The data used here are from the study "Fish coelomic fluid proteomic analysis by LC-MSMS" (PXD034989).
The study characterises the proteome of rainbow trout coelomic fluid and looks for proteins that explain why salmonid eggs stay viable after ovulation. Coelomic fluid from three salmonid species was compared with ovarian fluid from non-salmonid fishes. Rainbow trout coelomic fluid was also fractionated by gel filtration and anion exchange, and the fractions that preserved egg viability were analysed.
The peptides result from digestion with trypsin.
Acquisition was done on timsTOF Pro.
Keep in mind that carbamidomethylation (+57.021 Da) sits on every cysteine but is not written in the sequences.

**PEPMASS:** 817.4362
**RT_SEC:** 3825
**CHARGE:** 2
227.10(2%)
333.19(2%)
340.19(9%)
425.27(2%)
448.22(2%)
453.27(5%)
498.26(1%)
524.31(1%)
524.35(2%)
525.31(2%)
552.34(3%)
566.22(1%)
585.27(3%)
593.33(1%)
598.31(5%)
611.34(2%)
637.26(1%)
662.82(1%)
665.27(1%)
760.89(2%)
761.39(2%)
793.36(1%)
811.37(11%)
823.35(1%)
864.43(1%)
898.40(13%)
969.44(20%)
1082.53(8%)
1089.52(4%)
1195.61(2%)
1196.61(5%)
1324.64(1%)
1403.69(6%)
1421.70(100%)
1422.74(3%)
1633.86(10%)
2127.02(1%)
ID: LVPELLASPEHDWK
Certainty: near certain
Molecular formula: C76H116N18O22 | Bonds covered: 11 of 13 | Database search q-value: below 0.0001
Peaks accounted for: int PE (227.10), y(2) (333.19), int PEL (340.19), y(3) (448.22), int PELL (453.27), int PELLA (524.31), a(5) (524.35), b(5) (552.34), y(4) (585.27), y(10)^2 (598.31), int PELLAS (611.34), int PEHDW (665.27), y(13)^2 (760.89), y(13)^2 iso1 (761.39), y(6)-H2O (793.36), y(6) (811.37), y(7) (898.40), y(8) (969.44), y(9) (1082.53), y(10) (1195.61), y(11) (1324.64), y(12)-H2O (1403.69), y(12) (1421.70), prec (1633.86)